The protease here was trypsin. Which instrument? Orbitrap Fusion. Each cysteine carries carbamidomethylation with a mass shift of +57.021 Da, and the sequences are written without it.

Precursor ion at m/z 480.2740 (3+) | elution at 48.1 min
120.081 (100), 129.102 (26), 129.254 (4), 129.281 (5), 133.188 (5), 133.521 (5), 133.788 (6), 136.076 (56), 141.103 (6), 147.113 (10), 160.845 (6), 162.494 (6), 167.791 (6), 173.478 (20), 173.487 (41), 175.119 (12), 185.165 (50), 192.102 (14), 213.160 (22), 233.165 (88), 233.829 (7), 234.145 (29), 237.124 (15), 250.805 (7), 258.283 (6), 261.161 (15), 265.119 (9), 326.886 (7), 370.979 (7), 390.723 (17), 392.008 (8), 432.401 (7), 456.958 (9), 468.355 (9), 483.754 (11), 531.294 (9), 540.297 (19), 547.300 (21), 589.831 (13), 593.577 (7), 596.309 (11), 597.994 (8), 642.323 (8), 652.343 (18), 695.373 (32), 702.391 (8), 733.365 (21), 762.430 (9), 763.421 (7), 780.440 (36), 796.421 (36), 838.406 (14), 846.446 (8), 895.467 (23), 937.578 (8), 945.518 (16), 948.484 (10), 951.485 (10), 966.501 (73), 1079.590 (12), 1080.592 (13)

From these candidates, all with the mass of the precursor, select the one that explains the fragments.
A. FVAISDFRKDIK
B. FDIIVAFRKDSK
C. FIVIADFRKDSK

The answer is C, FIVIADFRKDSK. How many b and y ions match? 1 for A, 4 for B and 11 for C.

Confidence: confident
Peak assignments:
147.11 y1
234.15 y2
780.44 y6
390.72 y6++
895.47 y7
966.50 y8
483.75 y8++
1079.59 y9
540.30 y9++
589.83 y10++
261.16 b2
129.10 y1-H2O
762.43 y6-H2O
948.48 y8-H2O
531.29 y9-H2O++
945.52 b8-NH3
233.17 a2
185.17 internal IV-CO
213.16 internal IV
547.30 internal DFRK
120.08 imm(F)
1080.59 y9 13C